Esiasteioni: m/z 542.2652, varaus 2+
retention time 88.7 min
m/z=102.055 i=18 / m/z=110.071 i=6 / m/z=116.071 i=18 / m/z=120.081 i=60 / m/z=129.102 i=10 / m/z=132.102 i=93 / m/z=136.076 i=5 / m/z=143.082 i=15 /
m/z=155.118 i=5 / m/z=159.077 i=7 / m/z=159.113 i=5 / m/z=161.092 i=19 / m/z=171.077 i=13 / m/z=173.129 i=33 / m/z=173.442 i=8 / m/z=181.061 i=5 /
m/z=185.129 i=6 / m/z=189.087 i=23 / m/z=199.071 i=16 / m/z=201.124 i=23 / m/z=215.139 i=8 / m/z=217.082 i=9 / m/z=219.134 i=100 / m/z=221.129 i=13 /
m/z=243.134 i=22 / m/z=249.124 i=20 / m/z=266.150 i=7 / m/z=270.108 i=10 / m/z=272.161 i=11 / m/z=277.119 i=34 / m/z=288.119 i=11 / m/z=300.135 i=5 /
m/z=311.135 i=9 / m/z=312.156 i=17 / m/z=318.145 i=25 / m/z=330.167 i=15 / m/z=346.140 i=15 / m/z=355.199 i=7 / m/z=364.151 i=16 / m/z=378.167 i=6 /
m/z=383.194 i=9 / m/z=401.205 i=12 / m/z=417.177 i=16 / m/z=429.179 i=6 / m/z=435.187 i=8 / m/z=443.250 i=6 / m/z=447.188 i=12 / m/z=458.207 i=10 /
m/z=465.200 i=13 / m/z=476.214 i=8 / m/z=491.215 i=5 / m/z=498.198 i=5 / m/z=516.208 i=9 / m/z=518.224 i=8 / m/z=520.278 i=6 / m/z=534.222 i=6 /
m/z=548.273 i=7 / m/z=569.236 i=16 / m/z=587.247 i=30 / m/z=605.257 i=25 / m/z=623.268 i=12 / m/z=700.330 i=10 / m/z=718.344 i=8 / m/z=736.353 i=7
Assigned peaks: {"132.102": "y_1 +L", "219.134": "y_2 +S", "189.087": "b_2 +ST", "465.200": "b_4 +FE", "623.268": "b_6 +SA", "736.353": "b_7 +L", "201.124": "y_2-18", "330.167": "y_3-18", "443.250": "y_4-18", "171.077": "b_2-18", "318.145": "b_3-18", "447.188": "b_4-18", "534.222": "b_5-18", "605.257": "b_6-18", "718.344": "b_7-18", "161.092": "a_2", "159.077": "internal SA", "185.129": "internal AL", "199.071": "internal ES-18", "215.139": "internal LE-28", "217.082": "internal ES", "221.129": "internal TF-28", "243.134": "internal LE", "249.124": "internal TF", "270.108": "internal ESA-18", "272.161": "internal SAL", "277.119": "internal FE", "288.119": "internal ESA", "346.140": "internal FES-18", "364.151": "internal FES", "378.167": "internal TFE", "401.205": "internal ESAL", "435.187": "internal FESA", "102.055": "Imm-E", "120.081": "Imm-F"}
Match: STFESALESL
ID confidence: 99%
Modified residues: none
Matched intensity: 70%
Neutral mass: 1082.516 Da
Residues the ladder does not order: S1-T2, F3-E4, S5-A6

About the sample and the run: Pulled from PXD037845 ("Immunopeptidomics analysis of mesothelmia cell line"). Organism: Homo sapiens. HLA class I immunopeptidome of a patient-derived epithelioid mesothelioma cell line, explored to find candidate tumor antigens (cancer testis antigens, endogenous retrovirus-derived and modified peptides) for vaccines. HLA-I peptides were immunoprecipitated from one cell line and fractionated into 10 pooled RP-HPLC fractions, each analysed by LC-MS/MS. Digestion enzyme: none used. The data come from Orbitrap Fusion.